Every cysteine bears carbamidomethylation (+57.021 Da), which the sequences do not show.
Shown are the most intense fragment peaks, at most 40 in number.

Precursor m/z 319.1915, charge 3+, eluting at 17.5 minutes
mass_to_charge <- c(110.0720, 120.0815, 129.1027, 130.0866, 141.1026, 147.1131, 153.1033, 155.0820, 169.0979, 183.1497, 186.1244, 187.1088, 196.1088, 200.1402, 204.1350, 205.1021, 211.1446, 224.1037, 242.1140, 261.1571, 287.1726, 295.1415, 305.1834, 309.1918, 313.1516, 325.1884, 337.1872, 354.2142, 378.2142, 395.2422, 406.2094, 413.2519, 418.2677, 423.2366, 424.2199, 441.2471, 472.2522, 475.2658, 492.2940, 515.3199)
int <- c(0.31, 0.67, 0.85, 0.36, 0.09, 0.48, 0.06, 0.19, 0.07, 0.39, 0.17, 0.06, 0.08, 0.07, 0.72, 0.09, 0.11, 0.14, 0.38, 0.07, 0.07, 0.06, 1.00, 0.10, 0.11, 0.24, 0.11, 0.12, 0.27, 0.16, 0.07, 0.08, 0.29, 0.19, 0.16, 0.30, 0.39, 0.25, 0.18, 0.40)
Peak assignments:
y1 147.1131
y2 204.1350
y3 305.1834
y4 418.2677
y5 515.3199
b2 200.1402
b4 354.2142
b5 441.2471
y1-18 129.1027
y1-17 130.0866
y2-18 186.1244
y2-17 187.1088
y3-18 287.1726
b4-17 337.1872
b4-17(2+) 169.0979
b5-18 423.2366
b5-17 424.2199
a5 413.2519
internal-PG 155.0820
internal-PI-28 183.1497
internal-PI 211.1446
internal-PGS-18 224.1037
internal-PGS 242.1140
internal-APGS 313.1516
Hits: {"KAPGSPITGK": "99%"}
Mods: none
Elemental formula: C42H74N12O13
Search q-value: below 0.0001
From protein: Phosphate acetyltransferase (pta, A0A0B7GS72)
Order taken from the database: K1-A2, P3-G4

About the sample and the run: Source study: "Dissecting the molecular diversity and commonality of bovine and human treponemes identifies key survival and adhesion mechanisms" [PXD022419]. Comparative genomics of bovine digital dermatitis treponemes, human treponemes and a bovine gastrointestinal treponeme, supported by shotgun proteomics of the sequenced strains grown in routine culture. Proteomes were used to confirm expression of genes unique to bovine strains, such as the phosphate utilisation cluster and the mannuronic acid sugar pathway. Recorded for this sample: material: cell pellet. The digesting enzyme was trypsin. The instrument was Q Exactive.